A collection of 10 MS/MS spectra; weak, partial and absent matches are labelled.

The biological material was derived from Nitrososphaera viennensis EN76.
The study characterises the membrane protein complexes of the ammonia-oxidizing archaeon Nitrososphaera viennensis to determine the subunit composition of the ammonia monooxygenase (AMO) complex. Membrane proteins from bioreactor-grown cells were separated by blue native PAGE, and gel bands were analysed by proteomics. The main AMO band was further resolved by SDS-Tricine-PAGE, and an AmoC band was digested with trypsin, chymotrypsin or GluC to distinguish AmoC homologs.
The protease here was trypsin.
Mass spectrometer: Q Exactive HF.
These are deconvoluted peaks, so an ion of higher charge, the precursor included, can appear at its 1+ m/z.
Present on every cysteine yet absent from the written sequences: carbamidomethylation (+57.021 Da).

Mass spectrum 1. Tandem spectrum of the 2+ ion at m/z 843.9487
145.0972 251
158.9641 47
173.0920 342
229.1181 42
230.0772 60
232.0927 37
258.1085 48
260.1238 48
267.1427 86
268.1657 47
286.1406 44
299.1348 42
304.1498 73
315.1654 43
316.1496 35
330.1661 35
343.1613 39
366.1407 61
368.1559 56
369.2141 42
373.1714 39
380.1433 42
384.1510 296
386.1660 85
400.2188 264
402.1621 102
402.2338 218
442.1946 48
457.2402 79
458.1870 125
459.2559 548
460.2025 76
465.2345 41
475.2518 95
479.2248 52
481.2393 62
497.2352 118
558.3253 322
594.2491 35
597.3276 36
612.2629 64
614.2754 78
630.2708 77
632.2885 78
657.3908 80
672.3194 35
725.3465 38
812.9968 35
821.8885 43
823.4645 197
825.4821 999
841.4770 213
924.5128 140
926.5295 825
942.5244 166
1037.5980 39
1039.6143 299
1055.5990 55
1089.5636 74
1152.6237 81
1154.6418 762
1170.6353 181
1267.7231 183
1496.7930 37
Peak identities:
a2 145.0972
b2 173.0920
int. SGS 232.0927
b3 260.1238
int. TP[+15.9949]A 286.1406
b4-18 299.1348
int. SID 316.1496
int. DIT 330.1661
int. GSID 373.1714
b5-18 386.1660
y4 402.2338
y5 459.2559
y6 558.3253
b7-18 614.2754
b7 632.2885
y7 657.3908
y9-18 823.4645
y9 841.4770
y10-18 924.5128
y10 942.5244
y11-18 1037.5980
y11 1055.5990
y12-18 1152.6237
y12 1170.6353
y16-18 1496.7930
Best candidate: TASGSIDITP[+15.9949]AVVGPGTK
Confidence: 0.70

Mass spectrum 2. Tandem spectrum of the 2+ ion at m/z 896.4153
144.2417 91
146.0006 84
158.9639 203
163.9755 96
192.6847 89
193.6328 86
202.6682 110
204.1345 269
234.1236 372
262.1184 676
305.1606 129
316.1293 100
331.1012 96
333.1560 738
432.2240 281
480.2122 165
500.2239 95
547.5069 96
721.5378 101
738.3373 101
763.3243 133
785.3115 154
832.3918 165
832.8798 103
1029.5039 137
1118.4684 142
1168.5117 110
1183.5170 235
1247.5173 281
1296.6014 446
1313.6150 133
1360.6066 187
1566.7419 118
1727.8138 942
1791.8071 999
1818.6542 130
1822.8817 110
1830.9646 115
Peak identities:
y2 204.1345
a2 234.1236
b2 262.1184
a3 305.1606
b3-17 316.1293
b3 333.1560
b4 432.2240
y4 480.2122
y7 785.3115
y11-64 1183.5170
y11 1247.5173
y12-64 1296.6014
y12 1360.6066
Best candidate: NFAVIEGYIPADM[+15.9949]EGK plus a sodium ion in place of a proton (+21.982 Da), site not determined
Confidence: 0.90

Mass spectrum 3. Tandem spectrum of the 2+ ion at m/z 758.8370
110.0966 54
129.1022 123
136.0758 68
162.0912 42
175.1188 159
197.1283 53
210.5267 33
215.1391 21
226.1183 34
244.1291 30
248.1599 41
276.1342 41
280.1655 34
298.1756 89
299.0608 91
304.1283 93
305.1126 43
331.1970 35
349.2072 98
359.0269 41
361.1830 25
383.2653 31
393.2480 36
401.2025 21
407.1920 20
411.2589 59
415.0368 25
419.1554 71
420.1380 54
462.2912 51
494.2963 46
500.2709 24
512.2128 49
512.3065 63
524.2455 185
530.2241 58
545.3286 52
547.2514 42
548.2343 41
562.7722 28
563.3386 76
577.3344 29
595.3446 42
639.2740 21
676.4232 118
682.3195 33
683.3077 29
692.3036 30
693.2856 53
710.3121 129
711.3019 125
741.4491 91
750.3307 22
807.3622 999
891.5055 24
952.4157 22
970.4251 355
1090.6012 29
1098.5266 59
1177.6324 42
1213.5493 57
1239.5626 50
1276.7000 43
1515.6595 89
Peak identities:
imm. Y 136.0758
a1 162.0912
y1 175.1188
int. DK 244.1291
a2 276.1342
b2 304.1283
y3 361.1830
int. DKY 407.1920
b3 419.1554
y4 524.2455
b4-17 530.2241
b4 547.2514
y5 639.2740
a5 682.3195
b5-18 692.3036
b5-17 693.2856
b5 710.3121
precursor-17(2+) 750.3307
b6 807.3622
y8-18 952.4157
y8 970.4251
y9 1098.5266
y10 1213.5493
Best candidate: [+26.0157]-YNDKYPADYADR
Confidence: 0.90

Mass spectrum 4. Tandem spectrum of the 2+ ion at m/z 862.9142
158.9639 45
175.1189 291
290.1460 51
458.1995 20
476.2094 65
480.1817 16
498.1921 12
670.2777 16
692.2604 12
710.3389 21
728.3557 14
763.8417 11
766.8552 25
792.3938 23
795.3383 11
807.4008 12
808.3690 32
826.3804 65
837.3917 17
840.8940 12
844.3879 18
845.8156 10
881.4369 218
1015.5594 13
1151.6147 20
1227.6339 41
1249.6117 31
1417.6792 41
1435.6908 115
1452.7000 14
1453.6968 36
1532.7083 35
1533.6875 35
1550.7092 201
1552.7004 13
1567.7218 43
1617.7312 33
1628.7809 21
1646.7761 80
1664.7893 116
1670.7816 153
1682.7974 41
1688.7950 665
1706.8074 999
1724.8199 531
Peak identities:
y1 175.1189
y2 290.1460
y4-18 458.1995
y4 476.2094
y6-18 670.2777
b14-18(2+) 766.8552
y7-18 826.3804
y7 844.3879
b8 881.4369
b11 1249.6117
b13-18 1417.6792
b13 1435.6908
y12 1453.6968
b14-18 1532.7083
b14-17 1533.6875
b14 1550.7092
precursor 1724.8199
Best candidate: VGDIIVFDRPDGEDR with a sodium ion in place of a proton (+21.982 Da); the site is not settled
Confidence: 0.40

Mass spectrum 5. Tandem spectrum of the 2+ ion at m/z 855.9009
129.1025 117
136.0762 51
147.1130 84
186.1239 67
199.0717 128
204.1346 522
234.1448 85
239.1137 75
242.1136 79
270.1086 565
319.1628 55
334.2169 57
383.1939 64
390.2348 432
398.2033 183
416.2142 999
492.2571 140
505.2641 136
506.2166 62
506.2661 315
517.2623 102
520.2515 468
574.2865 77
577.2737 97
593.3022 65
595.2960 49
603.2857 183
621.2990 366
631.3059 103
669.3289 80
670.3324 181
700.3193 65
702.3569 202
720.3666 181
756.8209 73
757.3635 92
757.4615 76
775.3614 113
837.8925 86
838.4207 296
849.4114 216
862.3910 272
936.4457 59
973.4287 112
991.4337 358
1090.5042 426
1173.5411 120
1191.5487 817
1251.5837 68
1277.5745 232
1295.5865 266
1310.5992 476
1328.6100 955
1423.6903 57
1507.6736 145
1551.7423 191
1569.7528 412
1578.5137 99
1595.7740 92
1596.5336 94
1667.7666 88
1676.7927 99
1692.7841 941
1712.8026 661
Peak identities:
y1-18 129.1025
y1 147.1130
y2-18 186.1239
b2 199.0717
y2 204.1346
int. HT 239.1137
a3 242.1136
b3 270.1086
y3 319.1628
b4 383.1939
y4-18 398.2033
y4 416.2142
a5 492.2571
y5 517.2623
b5 520.2515
y6 574.2865
a6 593.3022
b6-18 603.2857
b6 621.2990
y7 631.3059
b7-18 702.3569
b7 720.3666
y9 775.3614
b8 849.4114
y10 862.3910
b9 936.4457
y11-18 973.4287
y11 991.4337
y12 1090.5042
y13-18 1173.5411
y13 1191.5487
b14-18 1277.5745
b14 1295.5865
y14-18 1310.5992
y14 1328.6100
y15-18 1423.6903
b16 1507.6736
y17-18 1551.7423
y17 1569.7528
Best candidate: [+26.0157]-DGALHTVESGSGGTPDGK
Confidence: 0.85

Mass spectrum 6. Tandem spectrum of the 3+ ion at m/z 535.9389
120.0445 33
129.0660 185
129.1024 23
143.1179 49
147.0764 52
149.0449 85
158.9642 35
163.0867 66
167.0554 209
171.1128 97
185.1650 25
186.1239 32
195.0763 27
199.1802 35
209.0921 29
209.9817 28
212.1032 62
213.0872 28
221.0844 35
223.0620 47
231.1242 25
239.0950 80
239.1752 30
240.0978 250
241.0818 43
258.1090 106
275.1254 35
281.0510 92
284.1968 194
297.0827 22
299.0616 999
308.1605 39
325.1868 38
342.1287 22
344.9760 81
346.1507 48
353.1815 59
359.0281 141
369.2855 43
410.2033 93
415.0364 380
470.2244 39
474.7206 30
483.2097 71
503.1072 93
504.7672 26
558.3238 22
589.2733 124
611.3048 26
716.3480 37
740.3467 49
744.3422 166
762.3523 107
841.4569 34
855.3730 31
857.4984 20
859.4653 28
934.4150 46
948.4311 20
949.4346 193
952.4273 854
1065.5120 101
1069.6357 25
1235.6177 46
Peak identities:
y1 209.0921
b2-18 240.0978
b2-17 241.0818
b2 258.1090
int. IGL 284.1968
int. PDE 342.1287
y2 346.1507
b3-18 353.1815
b4-18 410.2033
int. PDEK 470.2244
y3 483.2097
y4 611.3048
y5 740.3467
int. PDEKHH 744.3422
y6 855.3730
y7-18 934.4150
y7 952.4273
y8 1065.5120
y10 1235.6177
Best candidate: EQIGLIPDEKHHW[+3.9949]
Confidence: 0.90

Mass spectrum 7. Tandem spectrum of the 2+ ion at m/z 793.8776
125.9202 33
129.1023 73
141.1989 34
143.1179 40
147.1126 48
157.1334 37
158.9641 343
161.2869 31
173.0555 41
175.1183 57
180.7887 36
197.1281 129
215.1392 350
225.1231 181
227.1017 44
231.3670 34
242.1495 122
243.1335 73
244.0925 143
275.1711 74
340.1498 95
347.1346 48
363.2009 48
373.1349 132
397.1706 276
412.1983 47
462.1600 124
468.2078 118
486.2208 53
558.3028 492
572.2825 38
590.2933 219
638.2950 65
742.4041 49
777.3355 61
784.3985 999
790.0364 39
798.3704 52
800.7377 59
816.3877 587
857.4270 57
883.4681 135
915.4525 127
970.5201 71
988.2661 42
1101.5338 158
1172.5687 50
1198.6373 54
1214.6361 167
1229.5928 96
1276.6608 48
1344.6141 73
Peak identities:
y1-18 129.1023
y1 147.1126
a2 215.1392
b2-18 225.1231
b2 243.1335
int. DGA 244.0925
y3 275.1711
b3-18 340.1498
int. W[+31.9898]GA 347.1346
b4-18 397.1706
b5-18 468.2078
b5 486.2208
y5 590.2933
y7-18 798.3704
y7 816.3877
y8 915.4525
y9 1101.5338
y10 1172.5687
y11 1229.5928
y12 1344.6141
Best candidate: EIDGAWVPEPW[+31.9898]GAK
Confidence: 0.80
Other possibilities: EIDGAW[+31.9898]VPEPWGAK, probability 0.10
Localization is not certain.

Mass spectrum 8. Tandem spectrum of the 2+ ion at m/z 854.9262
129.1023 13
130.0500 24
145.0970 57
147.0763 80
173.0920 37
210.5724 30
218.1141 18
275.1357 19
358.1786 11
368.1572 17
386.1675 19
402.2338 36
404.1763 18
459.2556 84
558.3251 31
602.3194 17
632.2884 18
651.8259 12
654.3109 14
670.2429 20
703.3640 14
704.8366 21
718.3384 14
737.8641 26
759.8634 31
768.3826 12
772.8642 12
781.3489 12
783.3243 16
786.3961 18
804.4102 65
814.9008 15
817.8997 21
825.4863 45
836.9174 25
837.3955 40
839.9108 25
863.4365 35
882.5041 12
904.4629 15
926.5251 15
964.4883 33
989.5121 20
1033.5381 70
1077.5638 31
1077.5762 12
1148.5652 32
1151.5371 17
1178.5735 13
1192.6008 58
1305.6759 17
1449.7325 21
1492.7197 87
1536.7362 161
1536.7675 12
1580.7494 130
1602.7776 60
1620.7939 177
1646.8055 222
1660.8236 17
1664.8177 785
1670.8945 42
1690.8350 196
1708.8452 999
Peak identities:
y1-18 129.1023
a2 145.0970
b2 173.0920
b5-18 386.1675
y4 402.2338
b5 404.1763
y5 459.2556
y6 558.3251
b7 670.2429
y16-18(2+) 759.8634
b8 783.3243
y17(2+) 804.4102
y9 825.4863
y10 926.5251
b12 1151.5371
y12 1192.6008
y13 1305.6759
y15 1449.7325
y16 1536.7675
precursor 1708.8452
Best candidate: TASGSIDITPAVVGPGTK + a calcium ion in place of two protons (+37.947 Da) (site open)
Confidence: 0.40

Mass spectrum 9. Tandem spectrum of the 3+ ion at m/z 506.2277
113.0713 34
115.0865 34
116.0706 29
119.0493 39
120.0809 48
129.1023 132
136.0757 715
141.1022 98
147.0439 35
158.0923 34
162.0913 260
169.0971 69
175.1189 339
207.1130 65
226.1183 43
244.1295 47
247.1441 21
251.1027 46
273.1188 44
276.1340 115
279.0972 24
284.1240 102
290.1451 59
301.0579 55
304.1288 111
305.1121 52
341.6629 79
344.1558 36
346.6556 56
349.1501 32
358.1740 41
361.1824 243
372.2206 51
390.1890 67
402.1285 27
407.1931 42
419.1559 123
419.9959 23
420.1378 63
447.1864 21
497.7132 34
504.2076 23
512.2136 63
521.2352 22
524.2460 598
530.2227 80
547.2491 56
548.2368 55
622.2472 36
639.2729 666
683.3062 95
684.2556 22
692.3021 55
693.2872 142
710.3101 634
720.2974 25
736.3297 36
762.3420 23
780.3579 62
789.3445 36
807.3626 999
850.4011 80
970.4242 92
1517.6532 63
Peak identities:
imm. Y 136.0757
int. PA-28 141.1022
y1-17 158.0923
a1 162.0913
int. PA 169.0971
y1 175.1189
int. DK 244.1295
int. DY-28 251.1027
y2-17 273.1188
a2 276.1340
int. DY 279.0972
int. PAD 284.1240
y2 290.1451
b2 304.1288
y3-17 344.1558
b5-18(2+) 346.6556
int. NDK 358.1740
y3 361.1824
b3-17 402.1285
int. DKY 407.1931
b3 419.1559
int. YPAD 447.1864
int. NDKY 521.2352
y4 524.2460
b4-17 530.2227
b4 547.2491
y5-17 622.2472
y5 639.2729
b5-18 692.3021
b5-17 693.2872
b5 710.3101
b6 807.3626
y8 970.4242
Best candidate: [+26.0157]-YNDKYPADYADR
Confidence: 0.90

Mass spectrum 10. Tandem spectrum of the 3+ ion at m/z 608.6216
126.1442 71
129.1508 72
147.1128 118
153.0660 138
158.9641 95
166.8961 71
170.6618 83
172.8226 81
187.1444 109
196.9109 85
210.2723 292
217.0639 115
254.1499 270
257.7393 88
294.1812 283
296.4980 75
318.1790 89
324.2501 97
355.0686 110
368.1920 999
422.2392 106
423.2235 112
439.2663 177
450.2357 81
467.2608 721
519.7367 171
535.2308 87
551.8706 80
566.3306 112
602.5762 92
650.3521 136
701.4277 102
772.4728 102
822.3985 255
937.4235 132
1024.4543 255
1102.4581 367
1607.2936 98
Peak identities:
y1 147.1128
b2 254.1499
y2 294.1812
b3 368.1920
y3 423.2235
a4 439.2663
b4-17 450.2357
b4 467.2608
b5 566.3306
y5 650.3521
y7 822.3985
y8 937.4235
y9 1024.4543
Best candidate: [+26.0157]-INNVVSM[+15.9949]SDGDQVEFK
Confidence: 0.90